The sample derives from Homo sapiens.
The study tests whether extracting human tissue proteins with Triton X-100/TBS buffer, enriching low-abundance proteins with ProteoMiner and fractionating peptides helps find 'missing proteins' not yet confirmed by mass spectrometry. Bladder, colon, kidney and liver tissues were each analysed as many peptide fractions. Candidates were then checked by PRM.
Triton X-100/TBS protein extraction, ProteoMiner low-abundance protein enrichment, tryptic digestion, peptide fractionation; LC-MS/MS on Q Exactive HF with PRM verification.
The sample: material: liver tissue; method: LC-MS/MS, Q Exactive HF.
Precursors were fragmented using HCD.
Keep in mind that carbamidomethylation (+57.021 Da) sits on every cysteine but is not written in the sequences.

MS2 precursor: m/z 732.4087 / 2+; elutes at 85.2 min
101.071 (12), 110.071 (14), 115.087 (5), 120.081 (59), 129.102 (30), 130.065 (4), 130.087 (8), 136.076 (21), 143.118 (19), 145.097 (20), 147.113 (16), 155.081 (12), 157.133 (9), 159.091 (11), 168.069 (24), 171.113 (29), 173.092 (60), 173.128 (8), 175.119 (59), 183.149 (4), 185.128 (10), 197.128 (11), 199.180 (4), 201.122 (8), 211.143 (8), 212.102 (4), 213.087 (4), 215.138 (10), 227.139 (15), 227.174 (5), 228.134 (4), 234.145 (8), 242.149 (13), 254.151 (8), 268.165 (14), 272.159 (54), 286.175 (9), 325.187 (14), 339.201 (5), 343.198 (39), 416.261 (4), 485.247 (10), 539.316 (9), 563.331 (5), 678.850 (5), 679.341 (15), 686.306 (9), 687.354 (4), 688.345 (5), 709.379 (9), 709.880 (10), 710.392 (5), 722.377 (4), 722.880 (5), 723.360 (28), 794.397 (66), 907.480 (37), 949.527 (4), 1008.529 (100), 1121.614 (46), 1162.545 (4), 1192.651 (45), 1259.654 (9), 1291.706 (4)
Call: TAVAITLACFGLAR, 99%
Modified residues: only the fixed ones | Formula: C65H110N18O18S | Precursor mass error: +4.3 ppm | Explained intensity: 71% | Cleavages seen: 10 of 13 | From protein: Arginase-1 (ARG1, P05089) | Precursor neutral mass: 1462.803 Da
Fragment ions: {"immonium F": 120.08, "internal AV-CO": 143.12, "a2": 145.10, "b2-H2O": 155.08, "internal AI-CO": 157.13, "internal AV": 171.11, "b2": 173.09, "y1": 175.12, "internal AI": 185.13, "internal IT-H2O": 197.13, "internal IT": 215.14, "internal AVA": 242.15, "b3-H2O": 254.15, "internal AIT-H2O": 268.17, "b3": 272.16, "internal AIT": 286.18, "b4-H2O": 325.19, "b4": 343.20, "y4": 416.26, "b6-H2O": 539.32, "y5": 563.33, "y6": 723.36, "y7": 794.40, "y8": 907.48, "y9": 1008.53, "y10": 1121.61, "y11": 1192.65}